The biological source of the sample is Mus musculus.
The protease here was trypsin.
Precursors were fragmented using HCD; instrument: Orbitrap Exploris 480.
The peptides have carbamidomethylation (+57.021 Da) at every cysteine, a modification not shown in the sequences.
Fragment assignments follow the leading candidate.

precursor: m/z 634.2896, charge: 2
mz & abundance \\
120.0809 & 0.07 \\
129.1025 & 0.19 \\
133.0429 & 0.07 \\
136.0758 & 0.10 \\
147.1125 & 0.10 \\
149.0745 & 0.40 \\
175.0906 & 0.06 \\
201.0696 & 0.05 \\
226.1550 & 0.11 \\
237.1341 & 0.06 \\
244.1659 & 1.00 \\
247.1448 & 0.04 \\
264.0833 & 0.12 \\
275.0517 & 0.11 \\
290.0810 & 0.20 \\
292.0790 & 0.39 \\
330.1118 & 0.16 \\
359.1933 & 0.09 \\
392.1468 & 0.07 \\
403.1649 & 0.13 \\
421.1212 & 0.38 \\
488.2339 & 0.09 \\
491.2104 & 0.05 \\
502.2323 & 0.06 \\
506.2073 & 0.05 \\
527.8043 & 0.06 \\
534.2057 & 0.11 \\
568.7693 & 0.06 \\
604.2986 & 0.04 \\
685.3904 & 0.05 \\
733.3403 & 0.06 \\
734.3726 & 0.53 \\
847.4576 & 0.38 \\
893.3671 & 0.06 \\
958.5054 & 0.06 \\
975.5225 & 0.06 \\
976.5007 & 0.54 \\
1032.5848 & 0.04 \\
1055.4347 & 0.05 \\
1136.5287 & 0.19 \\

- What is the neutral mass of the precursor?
  A neutral mass of 1266.565 Da follows from (m/z − 1.00728) × 2.

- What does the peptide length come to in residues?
  A total of 10 residues.

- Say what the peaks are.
  147.1125 (y1), 244.1659 (y2), 359.1933 (y3), 488.2339 (y4), 734.3726 (y6), 847.4576 (y7), 976.5007 (y8), 1136.5287 (y9), 568.7693 (y9^2+), 292.0790 (b2), 421.1212 (b3), 534.2057 (b4), 129.1025 (y1-H2O), 226.1550 (y2-H2O), 264.0833 (a2), 506.2073 (a4), 247.1448 (VF internal), 290.0810 (CE internal), 392.1468 (FED internal), 403.1649 (CEI internal), 491.2104 (VFED internal), 502.2323 (CEIV internal), 120.0809 (immonium F), 133.0429 (immonium C(cam))

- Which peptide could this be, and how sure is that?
  MCEIVFEDPK (confidence 0.99)

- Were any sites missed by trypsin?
  Missed cleavages: none.

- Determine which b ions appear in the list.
  b2, b3 and b4.

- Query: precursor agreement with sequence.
  Calculated m/z: 634.2885; error: +1.7 ppm.